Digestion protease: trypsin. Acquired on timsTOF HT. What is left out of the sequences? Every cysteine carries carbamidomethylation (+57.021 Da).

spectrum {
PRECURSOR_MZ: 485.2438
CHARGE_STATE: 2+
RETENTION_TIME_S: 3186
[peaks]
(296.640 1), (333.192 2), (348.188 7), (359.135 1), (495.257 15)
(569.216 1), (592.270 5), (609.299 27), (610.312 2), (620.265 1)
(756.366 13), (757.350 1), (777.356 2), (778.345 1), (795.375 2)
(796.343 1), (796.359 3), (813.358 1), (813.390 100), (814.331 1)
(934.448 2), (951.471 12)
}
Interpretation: GVGFNFGGSK (confidence 0.99)
Mods: none
Formula: C44H64N12O13
Calculated monoisotopic mass: 968.4716 Da
Precursor error: +1.5 ppm
Share of listed intensity explained: 86%
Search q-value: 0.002
Neutral mass: 968.473 Da
Cleavage: one end was not made by the enzyme
Ions assigned:
y6-NH3++	296.640
y4	348.188
y5	495.257
y6-NH3	592.270
y6	609.299
y7	756.366
y8-H2O	795.375
y8-NH3	796.359
y8	813.390